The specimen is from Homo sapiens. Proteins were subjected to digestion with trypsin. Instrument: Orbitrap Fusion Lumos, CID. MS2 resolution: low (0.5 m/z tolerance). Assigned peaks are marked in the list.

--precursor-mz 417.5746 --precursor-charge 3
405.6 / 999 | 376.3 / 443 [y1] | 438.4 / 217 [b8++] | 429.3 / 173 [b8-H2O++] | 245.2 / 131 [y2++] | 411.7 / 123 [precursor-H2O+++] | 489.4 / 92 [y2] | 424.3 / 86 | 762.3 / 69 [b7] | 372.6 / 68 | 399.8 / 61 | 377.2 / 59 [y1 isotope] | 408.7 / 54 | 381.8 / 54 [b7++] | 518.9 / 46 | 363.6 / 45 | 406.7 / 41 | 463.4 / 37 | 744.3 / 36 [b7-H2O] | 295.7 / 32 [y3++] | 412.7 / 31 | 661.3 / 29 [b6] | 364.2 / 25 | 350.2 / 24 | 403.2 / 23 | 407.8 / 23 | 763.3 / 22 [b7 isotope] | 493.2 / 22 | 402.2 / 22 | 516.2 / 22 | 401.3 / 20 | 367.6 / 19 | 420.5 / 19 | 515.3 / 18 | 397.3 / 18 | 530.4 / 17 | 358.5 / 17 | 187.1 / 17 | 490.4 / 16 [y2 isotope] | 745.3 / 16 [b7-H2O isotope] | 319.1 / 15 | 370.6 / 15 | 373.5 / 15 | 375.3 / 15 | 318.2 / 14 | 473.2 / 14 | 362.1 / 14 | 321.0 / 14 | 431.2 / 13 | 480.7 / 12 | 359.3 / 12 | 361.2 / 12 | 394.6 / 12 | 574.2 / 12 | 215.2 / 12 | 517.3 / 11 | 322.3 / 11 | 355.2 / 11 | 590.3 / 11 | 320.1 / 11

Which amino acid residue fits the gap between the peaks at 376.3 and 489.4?
Gap of 113.1 observed, consistent with residue mass 113.1 for leucine or isoleucine (L/I).

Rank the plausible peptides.
1. AAHFFSTLK(tmt)	95%

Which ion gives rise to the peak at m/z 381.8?
Assignment for m/z 381.8: b7++, i.e. the first 7 residues (AAHFFST), charge 2+.

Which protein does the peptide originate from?
Acylglycerol kinase, mitochondrial (AGK, Q53H12), residues 234 to 242.

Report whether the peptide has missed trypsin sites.
None present.

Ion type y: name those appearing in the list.
y1, y2 and y3.